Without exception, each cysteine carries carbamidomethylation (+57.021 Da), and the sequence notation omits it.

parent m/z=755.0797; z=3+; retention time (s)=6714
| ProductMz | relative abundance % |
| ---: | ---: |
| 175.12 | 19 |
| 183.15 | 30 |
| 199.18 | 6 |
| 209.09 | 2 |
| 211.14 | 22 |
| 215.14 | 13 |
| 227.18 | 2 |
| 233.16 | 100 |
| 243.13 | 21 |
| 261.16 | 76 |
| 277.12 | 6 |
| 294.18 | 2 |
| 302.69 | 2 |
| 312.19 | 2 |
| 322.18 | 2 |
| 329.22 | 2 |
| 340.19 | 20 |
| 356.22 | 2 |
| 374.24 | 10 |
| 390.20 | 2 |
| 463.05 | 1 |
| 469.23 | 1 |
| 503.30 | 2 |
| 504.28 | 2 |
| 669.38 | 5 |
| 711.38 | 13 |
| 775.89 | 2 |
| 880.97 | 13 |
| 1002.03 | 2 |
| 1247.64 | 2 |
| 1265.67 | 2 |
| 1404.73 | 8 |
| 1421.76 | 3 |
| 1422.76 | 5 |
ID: FIIEPLEPGFGYTIGNALRR (prob. 90%)
Modified residues: none
Molecular formula: C106H163N27O28
Calculated monoisotopic mass: 2262.2161 Da
Matched intensity: 92%
Protein: DNA-directed RNA polymerase subunit alpha (NMQ05_14460, A0ACD4B485)
Location: 21-40
Order not fixed by the main ion series: F1-I2, P5-L6, P8-R19
Fragment ions:
ion	m/z
a2	233.16
b2	261.16
internal PL-28	183.15
internal PL	211.14
internal IE	243.13
internal IEP	340.19
y1	175.12
y16(2+)	880.97
y13(2+)	711.38
internal TI	215.14
b3	374.24
y13-17	1404.73
internal II-28	199.18
y6-17	669.38
y13	1421.76
internal II	227.18
y18(2+)	1002.03
internal IEP-18	322.18
y14(2+)	775.89
internal EPLE	469.23

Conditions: Derived from Microbacterium sp. LEw-1055. Recorded for this sample: strain: Viu22. Proteins were subjected to digestion with trypsin. The measurements were made on Q Exactive HF.